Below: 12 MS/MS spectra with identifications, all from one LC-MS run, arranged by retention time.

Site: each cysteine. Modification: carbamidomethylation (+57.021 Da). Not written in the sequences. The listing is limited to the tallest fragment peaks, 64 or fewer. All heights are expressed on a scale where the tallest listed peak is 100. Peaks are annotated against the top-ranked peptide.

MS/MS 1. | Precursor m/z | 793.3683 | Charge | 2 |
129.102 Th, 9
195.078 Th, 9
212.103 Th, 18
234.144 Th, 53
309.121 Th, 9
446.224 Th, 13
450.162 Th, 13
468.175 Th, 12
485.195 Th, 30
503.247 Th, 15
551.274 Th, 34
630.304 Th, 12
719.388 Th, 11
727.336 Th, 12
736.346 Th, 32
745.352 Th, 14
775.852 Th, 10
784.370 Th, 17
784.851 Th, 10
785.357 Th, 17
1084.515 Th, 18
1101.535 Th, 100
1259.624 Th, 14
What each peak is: [(129.10, "y(1)-H2O"), (195.08, "b(2)-NH3"), (212.10, "b(2)"), (234.14, "y(2)"), (309.12, "b(3)-H2O"), (446.22, "y(4)"), (468.18, "b(5)-NH3"), (485.20, "b(5)"), (503.25, "y(5)"), (551.27, "y(10)(2+)"), (630.30, "y(12)(2+)"), (727.34, "y(7)-H2O"), (736.35, "y(14)(2+)"), (745.35, "y(7)"), (784.37, "precursor-H2O(2+)"), (784.85, "precursor-NH3(2+)"), (785.36, "precursor-NH3(2+)+i"), (1084.52, "y(10)-NH3"), (1101.54, "y(10)"), (1259.62, "y(12)")]
Interpretation: NPDGTPMKNQGPDSK [very strong]
Modified residues: none
Precursor mass error: +1.2 ppm
Intensity explained: 93%
From protein: Outer membrane protein assembly factor BamA (opr86, Q9HXY4)
Protein positions: 669-683

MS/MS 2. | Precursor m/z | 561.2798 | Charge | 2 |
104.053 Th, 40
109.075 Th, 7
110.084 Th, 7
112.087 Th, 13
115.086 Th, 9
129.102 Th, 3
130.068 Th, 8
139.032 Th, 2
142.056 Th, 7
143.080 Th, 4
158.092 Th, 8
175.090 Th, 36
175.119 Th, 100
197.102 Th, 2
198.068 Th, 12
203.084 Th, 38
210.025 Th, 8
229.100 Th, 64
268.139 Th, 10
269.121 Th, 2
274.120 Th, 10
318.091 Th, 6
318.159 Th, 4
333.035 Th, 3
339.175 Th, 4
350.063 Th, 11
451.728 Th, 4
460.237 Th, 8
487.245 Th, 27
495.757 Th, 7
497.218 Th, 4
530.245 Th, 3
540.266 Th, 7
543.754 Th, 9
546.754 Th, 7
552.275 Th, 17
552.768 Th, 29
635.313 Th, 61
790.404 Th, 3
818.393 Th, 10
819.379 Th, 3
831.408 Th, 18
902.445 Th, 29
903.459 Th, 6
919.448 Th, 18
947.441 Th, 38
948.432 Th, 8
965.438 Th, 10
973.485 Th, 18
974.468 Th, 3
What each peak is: [(104.05, "immonium M"), (112.09, "immonium R-NH3"), (115.09, "int AA-CO"), (143.08, "int AA"), (158.09, "y(1)-NH3"), (175.09, "a(2)"), (175.12, "y(1)"), (203.08, "b(2)"), (274.12, "b(3)"), (318.16, "y(5)(2+)"), (451.73, "y(8)-NH3(2+)"), (460.24, "y(8)(2+)"), (487.25, "b(5)"), (495.76, "y(9)(2+)"), (552.28, "precursor-H2O(2+)"), (552.77, "precursor-NH3(2+)"), (635.31, "y(5)"), (790.40, "a(8)"), (818.39, "b(8)"), (831.41, "y(7)-NH3"), (902.45, "y(8)-NH3"), (919.45, "a(9)"), (947.44, "b(9)"), (973.49, "y(9)-NH3")]
Interpretation: MAAGRPYAER [very strong]
Modified residues: none
Precursor mass error: +0.3 ppm
Intensity explained: 72%
From protein: ATP synthase gamma chain (atpG, Q9HT19)
Protein positions: 39-48

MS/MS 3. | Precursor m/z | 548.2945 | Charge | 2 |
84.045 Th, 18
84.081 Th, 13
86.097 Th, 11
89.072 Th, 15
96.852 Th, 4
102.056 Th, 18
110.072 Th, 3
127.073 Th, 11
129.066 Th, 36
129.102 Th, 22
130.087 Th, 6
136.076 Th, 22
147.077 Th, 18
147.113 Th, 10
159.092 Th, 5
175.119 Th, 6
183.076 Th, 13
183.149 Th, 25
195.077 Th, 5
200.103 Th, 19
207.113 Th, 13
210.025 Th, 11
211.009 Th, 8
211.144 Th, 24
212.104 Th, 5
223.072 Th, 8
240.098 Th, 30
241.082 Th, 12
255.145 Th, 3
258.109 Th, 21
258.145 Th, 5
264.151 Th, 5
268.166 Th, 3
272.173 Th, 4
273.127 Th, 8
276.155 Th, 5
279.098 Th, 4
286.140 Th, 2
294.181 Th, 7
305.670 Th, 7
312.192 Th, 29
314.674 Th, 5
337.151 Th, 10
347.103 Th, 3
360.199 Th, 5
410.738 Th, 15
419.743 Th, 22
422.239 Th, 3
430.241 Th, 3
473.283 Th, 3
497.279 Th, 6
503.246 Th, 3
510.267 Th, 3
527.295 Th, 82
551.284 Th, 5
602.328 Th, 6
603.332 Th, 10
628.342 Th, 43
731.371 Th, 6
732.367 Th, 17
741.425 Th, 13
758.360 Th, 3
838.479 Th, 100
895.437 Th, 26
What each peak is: [(84.05, "immonium E-H2O"), (86.10, "immonium L/I"), (102.06, "a(1)"), (175.12, "y(1)"), (183.15, "int PL-CO"), (211.14, "int PL"), (240.10, "b(2)-H2O"), (241.08, "b(2)-NH3"), (255.15, "y(2)-NH3"), (258.11, "b(2)"), (264.15, "y(5)(2+)"), (272.17, "y(2)"), (286.14, "int TPS"), (294.18, "int PLT-H2O"), (305.67, "y(6)-H2O(2+)"), (312.19, "int PLT"), (314.67, "y(6)(2+)"), (337.15, "b(3)-H2O"), (410.74, "y(8)-H2O(2+)"), (419.74, "y(8)(2+)"), (430.24, "y(4)"), (510.27, "y(5)-NH3"), (527.30, "y(5)"), (551.28, "b(5)-H2O"), (628.34, "y(6)"), (741.43, "y(7)"), (838.48, "y(8)")]
Interpretation: EQPLTPSAPR [very strong]
Modified residues: none
Precursor mass error: +2.2 ppm
Intensity explained: 59%
From protein: ATP-dependent RNA helicase DeaD (deaD, Q9I003)
Protein positions: 453-462
Apparently also in the isolation window: AQYEEIANR (2+), giving b(2) 200.10, y(3) 360.20, y(4) 473.28, y(5) 602.33, y(6) 731.37

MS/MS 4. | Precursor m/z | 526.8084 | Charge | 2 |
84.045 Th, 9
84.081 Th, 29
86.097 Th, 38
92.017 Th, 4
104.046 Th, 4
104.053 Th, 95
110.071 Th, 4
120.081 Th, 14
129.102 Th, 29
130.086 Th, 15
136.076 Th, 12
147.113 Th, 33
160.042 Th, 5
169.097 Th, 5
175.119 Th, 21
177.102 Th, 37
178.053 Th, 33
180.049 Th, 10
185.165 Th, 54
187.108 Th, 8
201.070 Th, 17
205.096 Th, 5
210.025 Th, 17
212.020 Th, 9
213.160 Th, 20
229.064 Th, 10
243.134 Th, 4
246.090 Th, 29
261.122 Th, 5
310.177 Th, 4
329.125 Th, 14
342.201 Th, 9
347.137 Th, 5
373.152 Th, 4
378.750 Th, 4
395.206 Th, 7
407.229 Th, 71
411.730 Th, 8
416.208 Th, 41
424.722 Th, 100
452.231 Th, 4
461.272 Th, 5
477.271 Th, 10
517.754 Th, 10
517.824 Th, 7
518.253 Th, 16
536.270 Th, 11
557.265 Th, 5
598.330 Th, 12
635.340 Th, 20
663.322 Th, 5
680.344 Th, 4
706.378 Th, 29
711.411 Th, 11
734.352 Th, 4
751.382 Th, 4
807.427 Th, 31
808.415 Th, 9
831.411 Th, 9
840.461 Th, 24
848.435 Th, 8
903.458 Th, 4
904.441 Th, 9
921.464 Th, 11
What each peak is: [(84.05, "immonium E-H2O"), (84.08, "immonium K-NH3"), (86.10, "immonium L/I"), (110.07, "immonium H"), (129.10, "y(1)-H2O"), (130.09, "y(1)-NH3"), (147.11, "y(1)"), (185.17, "a(2)"), (213.16, "b(2)"), (342.20, "b(3)"), (411.73, "y(7)-H2O(2+)"), (461.27, "y(4)"), (477.27, "y(8)(2+)"), (598.33, "y(5)"), (706.38, "b(6)"), (711.41, "y(6)"), (840.46, "y(7)")]
Interpretation: VIELHNVTK [very strong]
Modified residues: none
Precursor mass error: -0.3 ppm
Intensity explained: 31%
From protein: Energy-dependent translational throttle protein EttA (ettA, Q9HVJ1)
Protein positions: 323-331
Apparently also in the isolation window: MNTAVEPYK (2+), giving b(2) 246.09, y(2) 310.18, b(3) 347.14, y(3) 407.23, y(4) 536.27, y(5) 635.34, y(7) 807.43, y(8) 921.46

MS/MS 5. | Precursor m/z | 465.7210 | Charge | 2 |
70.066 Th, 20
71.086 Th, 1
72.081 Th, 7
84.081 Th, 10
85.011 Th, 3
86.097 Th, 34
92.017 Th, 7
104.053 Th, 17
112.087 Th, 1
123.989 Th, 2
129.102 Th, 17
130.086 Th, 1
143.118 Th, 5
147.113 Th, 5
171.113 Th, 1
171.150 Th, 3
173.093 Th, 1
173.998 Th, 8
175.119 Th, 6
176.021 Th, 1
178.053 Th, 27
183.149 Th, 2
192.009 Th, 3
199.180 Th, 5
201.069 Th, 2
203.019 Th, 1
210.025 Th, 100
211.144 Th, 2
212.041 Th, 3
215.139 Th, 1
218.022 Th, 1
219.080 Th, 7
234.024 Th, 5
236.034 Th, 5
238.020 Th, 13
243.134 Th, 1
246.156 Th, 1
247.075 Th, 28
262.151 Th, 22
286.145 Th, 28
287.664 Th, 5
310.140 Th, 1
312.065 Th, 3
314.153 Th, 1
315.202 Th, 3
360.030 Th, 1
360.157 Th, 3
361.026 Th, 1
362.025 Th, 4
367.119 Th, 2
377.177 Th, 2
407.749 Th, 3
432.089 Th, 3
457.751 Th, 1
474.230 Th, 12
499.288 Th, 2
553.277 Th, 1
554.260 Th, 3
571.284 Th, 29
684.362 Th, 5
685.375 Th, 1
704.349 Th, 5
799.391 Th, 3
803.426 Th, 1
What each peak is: [(70.07, "immonium P"), (86.10, "immonium L/I"), (104.05, "immonium M"), (112.09, "immonium R-NH3"), (175.12, "y(1)"), (183.15, "int LP-CO"), (211.14, "int LP"), (219.08, "a(2)"), (247.08, "b(2)"), (262.15, "y(2)"), (286.15, "y(5)(2+)"), (310.14, "int PPD"), (360.16, "b(3)"), (377.18, "y(3)"), (474.23, "y(4)"), (553.28, "y(5)-H2O"), (554.26, "b(5)"), (571.28, "y(5)"), (684.36, "y(6)"), (799.39, "y(7)")]
Interpretation: MDLPPDSR [very strong]
Modified residues: none
Precursor mass error: -0.2 ppm
Intensity explained: 45%
From protein: Pyochelin synthetase PchE (pchE, G3XCV2)
Protein positions: 1-8

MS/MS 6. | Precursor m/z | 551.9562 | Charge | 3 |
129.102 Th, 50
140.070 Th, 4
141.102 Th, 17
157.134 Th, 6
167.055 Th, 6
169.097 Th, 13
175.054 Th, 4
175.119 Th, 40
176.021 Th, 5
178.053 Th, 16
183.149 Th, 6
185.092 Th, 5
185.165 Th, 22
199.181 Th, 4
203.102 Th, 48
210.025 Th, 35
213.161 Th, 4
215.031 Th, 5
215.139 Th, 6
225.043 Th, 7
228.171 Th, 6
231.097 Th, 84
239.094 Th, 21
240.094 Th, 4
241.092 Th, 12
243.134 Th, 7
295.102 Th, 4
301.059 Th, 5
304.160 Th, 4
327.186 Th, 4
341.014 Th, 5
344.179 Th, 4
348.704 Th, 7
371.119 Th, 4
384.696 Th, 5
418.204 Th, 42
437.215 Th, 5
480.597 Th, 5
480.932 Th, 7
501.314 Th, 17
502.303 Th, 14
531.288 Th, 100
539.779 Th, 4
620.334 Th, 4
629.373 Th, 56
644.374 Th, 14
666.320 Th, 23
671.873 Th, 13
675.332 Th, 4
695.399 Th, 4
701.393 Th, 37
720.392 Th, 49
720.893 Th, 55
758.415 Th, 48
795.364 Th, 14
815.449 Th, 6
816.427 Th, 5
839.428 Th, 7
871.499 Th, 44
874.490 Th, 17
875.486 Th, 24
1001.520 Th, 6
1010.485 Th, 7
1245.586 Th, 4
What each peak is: [(141.10, "a(2)"), (169.10, "b(2)"), (175.12, "y(1)"), (304.16, "y(2)"), (327.19, "b(6)(2+)"), (418.20, "y(3)"), (531.29, "y(4)"), (644.37, "y(5)"), (701.39, "y(6)"), (839.43, "b(8)"), (1010.49, "b(10)")]
Interpretation: APIKNEADNGLLNER [very strong]
Modified residues: none
Precursor mass error: -0.9 ppm
Intensity explained: 26%
From protein: Peptidyl-prolyl cis-trans isomerase A (ppiA, Q59641)
Protein positions: 93-107
Apparently also in the isolation window: TELEGAALAAR (2+), giving b(2) 231.10, b(3) 344.18, y(5) 501.31, y(7) 629.37, y(8) 758.42, y(9) 871.50

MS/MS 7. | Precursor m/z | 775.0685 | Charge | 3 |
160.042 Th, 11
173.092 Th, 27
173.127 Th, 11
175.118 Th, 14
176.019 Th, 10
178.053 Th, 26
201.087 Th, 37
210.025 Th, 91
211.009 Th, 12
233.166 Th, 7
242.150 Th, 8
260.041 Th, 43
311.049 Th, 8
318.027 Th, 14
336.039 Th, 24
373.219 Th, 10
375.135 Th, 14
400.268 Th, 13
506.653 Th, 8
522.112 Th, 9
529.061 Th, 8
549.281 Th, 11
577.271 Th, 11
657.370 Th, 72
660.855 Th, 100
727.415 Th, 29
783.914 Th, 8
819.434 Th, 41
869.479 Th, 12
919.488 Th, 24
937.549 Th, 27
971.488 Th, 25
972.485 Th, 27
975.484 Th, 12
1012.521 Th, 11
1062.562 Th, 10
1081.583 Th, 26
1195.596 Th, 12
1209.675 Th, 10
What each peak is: [(173.09, "a(2)"), (175.12, "y(1)"), (201.09, "b(2)"), (373.22, "y(3)"), (660.86, "y(12)-NH3(2+)"), (727.42, "y(6)"), (783.91, "y(15)(2+)"), (819.43, "y(16)(2+)"), (919.49, "y(18)(2+)"), (937.55, "y(8)"), (1012.52, "y(20)(2+)"), (1209.68, "y(11)")]
Interpretation: AEVDATVASAAQGNTPLPEKPTR [strong]
Modified residues: none
Precursor mass error: +0.9 ppm
Intensity explained: 39%
From protein: AsmA domain-containing protein (PA5146, Q9HU38)
Protein positions: 424-446

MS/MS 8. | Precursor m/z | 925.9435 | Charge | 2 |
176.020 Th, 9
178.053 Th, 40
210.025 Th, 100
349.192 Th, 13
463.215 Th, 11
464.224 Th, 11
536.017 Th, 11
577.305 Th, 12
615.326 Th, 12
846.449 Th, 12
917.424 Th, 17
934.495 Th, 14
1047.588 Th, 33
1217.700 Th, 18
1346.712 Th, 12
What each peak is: [(615.33, "y(5)"), (917.42, "precursor-NH3(2+)"), (934.50, "y(7)"), (1047.59, "y(8)"), (1217.70, "y(10)"), (1346.71, "y(11)")]
Interpretation: CPSCEAVLYRPELEK [strong]
Modified residues: only the fixed ones
Precursor mass error: +1.2 ppm
Intensity explained: 33%
From protein: Acetyl-coenzyme A carboxylase carboxyl transferase subunit beta (accD, Q9HZA7)
Protein positions: 31-45

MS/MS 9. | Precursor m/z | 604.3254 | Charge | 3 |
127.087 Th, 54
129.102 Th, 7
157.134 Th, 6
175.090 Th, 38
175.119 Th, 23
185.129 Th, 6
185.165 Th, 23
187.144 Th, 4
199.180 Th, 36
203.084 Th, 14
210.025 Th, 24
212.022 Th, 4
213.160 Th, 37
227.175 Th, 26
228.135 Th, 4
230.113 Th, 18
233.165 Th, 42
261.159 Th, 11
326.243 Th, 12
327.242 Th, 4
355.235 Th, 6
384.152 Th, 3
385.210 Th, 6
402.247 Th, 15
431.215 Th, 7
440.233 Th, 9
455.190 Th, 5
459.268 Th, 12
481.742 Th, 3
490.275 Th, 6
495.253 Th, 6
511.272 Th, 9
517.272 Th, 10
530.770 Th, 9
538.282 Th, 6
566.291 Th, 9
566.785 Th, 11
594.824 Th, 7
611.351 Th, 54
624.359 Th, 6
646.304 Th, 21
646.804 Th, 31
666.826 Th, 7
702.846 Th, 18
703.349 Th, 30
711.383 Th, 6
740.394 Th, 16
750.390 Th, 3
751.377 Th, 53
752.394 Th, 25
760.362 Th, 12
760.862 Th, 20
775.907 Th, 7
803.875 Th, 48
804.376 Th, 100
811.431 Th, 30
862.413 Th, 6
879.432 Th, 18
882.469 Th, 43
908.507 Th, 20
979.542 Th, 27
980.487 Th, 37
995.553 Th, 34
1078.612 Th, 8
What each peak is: [(175.12, "y(1)"), (233.17, "a(2)"), (261.16, "b(2)"), (440.23, "y(4)"), (490.28, "y(10)(2+)"), (511.27, "y(5)"), (624.36, "y(6)"), (711.38, "y(15)(2+)"), (775.91, "y(16)(2+)"), (908.51, "y(9)"), (979.54, "y(10)"), (1078.61, "y(11)")]
Interpretation: FIESQGAVAGVQLAHAGR [strong]
Modified residues: none
Precursor mass error: +3.2 ppm
Intensity explained: 14%
From protein: Probable FMN oxidoreductase (PA3723, Q9HXR8)
Protein positions: 88-105

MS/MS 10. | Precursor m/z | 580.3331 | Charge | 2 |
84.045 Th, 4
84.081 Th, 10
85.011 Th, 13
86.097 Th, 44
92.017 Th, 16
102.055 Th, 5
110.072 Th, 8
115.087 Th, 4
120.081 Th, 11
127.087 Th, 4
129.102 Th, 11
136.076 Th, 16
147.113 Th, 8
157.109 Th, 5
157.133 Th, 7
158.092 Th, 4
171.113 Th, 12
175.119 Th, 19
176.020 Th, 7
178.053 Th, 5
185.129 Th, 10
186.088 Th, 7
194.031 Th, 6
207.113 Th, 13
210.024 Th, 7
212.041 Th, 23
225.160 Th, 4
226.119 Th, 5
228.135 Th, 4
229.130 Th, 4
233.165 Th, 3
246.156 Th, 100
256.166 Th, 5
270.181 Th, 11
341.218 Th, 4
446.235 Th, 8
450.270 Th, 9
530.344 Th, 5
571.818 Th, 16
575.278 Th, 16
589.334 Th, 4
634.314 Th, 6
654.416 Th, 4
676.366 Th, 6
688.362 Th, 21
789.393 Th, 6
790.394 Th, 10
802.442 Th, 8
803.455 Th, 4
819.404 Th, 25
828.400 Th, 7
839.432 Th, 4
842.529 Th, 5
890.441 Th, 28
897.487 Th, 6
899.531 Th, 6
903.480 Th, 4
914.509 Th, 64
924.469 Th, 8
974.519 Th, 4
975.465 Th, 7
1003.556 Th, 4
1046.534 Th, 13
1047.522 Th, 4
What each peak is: [(86.10, "immonium L/I"), (120.08, "immonium F"), (157.11, "y(1)-H2O"), (158.09, "y(1)-NH3"), (175.12, "y(1)"), (229.13, "y(2)-NH3"), (246.16, "y(2)"), (530.34, "b(4)"), (571.82, "precursor-NH3(2+)"), (897.49, "b(8)-NH3"), (914.51, "b(8)"), (1003.56, "y(9)")]
Interpretation: RLFLPTADAR [strong]
Modified residues: none
Precursor mass error: +0.6 ppm
Intensity explained: 39%
From protein: Glucose dehydrogenase (gcd, Q9I1I5)
Protein positions: 307-316
Apparently also in the isolation window: IGVAMIEAAER (2+), giving b(2) 171.11, b(3) 270.18, b(4) 341.22, y(4) 446.24, y(5) 575.28, y(6) 688.36, y(7) 819.40, y(8) 890.44, y(10) 1046.53

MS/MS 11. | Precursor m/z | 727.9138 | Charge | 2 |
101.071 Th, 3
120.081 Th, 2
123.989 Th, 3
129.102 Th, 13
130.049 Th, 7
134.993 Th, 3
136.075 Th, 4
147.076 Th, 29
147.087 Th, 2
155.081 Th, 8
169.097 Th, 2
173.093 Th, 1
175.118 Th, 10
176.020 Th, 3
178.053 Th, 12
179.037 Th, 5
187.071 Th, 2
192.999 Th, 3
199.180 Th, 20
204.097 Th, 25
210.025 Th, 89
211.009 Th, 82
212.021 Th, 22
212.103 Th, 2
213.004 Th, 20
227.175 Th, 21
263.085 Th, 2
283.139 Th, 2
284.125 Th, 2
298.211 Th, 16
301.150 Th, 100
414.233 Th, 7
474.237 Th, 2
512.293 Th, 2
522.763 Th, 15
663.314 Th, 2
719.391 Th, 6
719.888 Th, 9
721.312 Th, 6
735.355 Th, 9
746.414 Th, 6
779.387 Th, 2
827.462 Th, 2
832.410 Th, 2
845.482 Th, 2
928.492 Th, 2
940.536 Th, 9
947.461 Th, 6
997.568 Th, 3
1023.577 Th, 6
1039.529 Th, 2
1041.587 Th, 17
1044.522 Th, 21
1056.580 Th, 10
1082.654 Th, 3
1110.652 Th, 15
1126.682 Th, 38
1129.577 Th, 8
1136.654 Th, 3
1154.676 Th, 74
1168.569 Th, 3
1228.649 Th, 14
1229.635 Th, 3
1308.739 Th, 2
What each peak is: [(101.07, "immonium Q"), (130.05, "y(1)-NH3"), (147.08, "y(1)"), (155.08, "int PG"), (187.07, "y(2)-NH3"), (199.18, "a(2)"), (204.10, "y(2)"), (227.18, "b(2)"), (283.14, "y(3)-H2O"), (284.13, "y(3)-NH3"), (301.15, "y(3)"), (414.23, "y(4)"), (512.29, "b(9)-H2O(2+)"), (827.46, "b(7)"), (940.54, "b(8)"), (1023.58, "b(9)-H2O"), (1041.59, "b(9)"), (1126.68, "a(10)"), (1129.58, "y(10)"), (1154.68, "b(10)"), (1228.65, "y(11)"), (1308.74, "b(12)")]
Interpretation: IIVSEREITLPGQ [very strong]
Modified residues: none
Precursor mass error: -0.7 ppm
Intensity explained: 48%
From protein: ATP-dependent Clp protease proteolytic subunit 2 (clpP2, Q9HYR9)
Protein positions: 189-201

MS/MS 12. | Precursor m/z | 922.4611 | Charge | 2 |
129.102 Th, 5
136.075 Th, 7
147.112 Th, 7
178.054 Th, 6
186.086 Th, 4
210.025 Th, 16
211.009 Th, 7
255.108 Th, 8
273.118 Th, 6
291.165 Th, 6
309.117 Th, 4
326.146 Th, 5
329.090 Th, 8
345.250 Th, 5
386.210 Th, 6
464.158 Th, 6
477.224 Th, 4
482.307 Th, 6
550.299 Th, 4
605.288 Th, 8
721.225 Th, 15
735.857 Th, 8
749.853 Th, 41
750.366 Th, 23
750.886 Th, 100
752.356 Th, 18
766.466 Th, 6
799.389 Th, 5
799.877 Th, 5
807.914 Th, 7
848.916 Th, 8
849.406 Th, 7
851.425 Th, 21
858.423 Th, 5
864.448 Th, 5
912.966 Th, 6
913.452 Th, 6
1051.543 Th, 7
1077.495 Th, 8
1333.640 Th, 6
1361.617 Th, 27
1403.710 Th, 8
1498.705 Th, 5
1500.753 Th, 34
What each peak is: [(129.10, "y(1)-H2O"), (147.11, "y(1)"), (186.09, "b(2)"), (255.11, "b(3)-H2O"), (273.12, "b(3)"), (326.15, "b(4)-H2O"), (386.21, "y(4)-NH3"), (550.30, "y(5)"), (750.89, "y(15)(2+)"), (913.45, "precursor-H2O(2+)"), (1403.71, "y(14)"), (1500.75, "y(15)")]
Interpretation: GQSAPPANNAMAALFANAK [strong]
Modified residues: none
Precursor mass error: +1.6 ppm
Intensity explained: 38%
From protein: S1 motif domain-containing protein (PA5201, Q9HTY8)
Protein positions: 756-774

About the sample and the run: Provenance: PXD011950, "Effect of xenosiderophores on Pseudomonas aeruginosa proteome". organism=Pseudomonas aeruginosa PAO1. Conditions of this sample: strain: PAO1; material: cell lysate; medium: iron-starvation medium. Digestion of the proteins employed trypsin. Mass spectrometer: Q Exactive.